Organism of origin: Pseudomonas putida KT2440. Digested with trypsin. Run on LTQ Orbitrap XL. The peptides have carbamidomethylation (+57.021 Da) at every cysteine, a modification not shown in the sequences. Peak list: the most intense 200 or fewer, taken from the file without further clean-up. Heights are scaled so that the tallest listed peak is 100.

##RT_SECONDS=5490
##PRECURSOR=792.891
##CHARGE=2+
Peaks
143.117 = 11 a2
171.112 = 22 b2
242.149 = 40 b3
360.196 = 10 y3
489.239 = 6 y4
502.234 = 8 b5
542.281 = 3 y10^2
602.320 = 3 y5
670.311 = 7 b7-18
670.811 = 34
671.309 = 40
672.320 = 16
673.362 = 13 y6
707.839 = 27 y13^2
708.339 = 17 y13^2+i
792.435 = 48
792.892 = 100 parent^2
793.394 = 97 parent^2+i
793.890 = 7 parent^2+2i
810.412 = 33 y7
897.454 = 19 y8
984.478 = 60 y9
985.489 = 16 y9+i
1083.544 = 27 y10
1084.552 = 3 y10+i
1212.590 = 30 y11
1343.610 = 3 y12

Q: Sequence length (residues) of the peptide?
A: A total of 15 residues.

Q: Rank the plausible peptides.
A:
1. AVAMEVSSHALEQGR [firm, 99%]

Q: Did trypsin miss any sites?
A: None were missed.

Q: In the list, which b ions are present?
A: b2, b3 and b5.

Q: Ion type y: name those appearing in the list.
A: y3, y4, y5, y6, y7, y8, y9, y10, y11, y12 and y13.